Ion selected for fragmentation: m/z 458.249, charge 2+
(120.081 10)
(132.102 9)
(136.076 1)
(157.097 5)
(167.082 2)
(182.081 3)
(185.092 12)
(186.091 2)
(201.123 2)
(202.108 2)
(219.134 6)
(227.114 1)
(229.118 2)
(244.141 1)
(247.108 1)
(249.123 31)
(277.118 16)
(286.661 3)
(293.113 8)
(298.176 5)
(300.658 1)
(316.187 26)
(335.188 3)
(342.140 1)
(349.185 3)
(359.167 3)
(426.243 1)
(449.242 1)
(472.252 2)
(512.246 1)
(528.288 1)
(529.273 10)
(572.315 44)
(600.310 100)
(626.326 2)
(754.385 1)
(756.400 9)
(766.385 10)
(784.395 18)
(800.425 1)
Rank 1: SRDLGAPSL [99%]
Chemical formula: C38H66N12O14; Explained intensity: 76%; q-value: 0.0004; Species: Homo sapiens; Residues the ladder does not order: S1-R2
Fragment ions:
- y1, 132.102
- int PS-CO, 157.097
- int PS-H2O, 167.082
- int PS, 185.092
- y2-H2O, 201.123
- y2, 219.134
- b2-NH3, 227.114
- int DL, 229.118
- b2, 244.141
- y3-H2O, 298.176
- b6++, 300.658
- y3, 316.187
- b3-NH3, 342.140
- b7++, 349.185
- b3, 359.167
- p-H2O++, 449.242
- b4, 472.252
- b5-NH3, 512.246
- b5, 529.273
- a6, 572.315
- b6, 600.310
- a8, 756.400
- b8-H2O, 766.385
- b8, 784.395

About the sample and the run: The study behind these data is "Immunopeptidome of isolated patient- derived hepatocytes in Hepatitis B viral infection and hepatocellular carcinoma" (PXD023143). The sample was prepared from Homo sapiens. Recorded for this sample: extract: HLA-I bound peptides (immunoprecipitation). Sample preparation did not include digestion with a protease. Spectra from Orbitrap Fusion Lumos, fragmentation method HCD.